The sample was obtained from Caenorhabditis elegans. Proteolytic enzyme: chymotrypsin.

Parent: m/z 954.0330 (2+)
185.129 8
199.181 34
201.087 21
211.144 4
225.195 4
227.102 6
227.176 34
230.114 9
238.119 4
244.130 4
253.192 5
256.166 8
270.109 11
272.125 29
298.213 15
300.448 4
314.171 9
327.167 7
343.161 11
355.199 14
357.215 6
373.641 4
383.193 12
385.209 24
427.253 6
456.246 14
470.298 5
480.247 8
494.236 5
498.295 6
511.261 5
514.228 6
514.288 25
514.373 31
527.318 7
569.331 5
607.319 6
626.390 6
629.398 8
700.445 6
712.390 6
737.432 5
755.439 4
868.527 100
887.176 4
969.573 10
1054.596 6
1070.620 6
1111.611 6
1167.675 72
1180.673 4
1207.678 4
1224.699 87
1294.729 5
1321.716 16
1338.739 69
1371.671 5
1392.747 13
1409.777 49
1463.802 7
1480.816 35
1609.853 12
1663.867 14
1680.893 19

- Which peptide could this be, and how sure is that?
  IIAEAANGPTTPAADRILL
Est. probability: 0.99
Lower-ranked matches: none

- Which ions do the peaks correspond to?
  y8 868.527
y12 1224.699
y11 1167.675
y13 1338.739
y14 1409.777
y15 1480.816
b2 227.176
a2 199.181
y4 514.373
AEA internal 272.125
IAEA internal 385.209
AE internal 201.087
y17 1680.893
y13-NH3 1321.716
b3 298.213
y17-NH3 1663.867
y14-NH3 1392.747
y16 1609.853
AEAA internal 343.161
y9 969.573
IAE internal 314.171
y5 629.398
IA internal 185.129
b5 498.295
y10 1070.620
b4 427.253
b6 569.331
PAADR internal 511.261
a5 470.298
y12-NH3 1207.678

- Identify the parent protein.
  Glutamate dehydrogenase (gdh-1, Q23621), residues 380 to 398.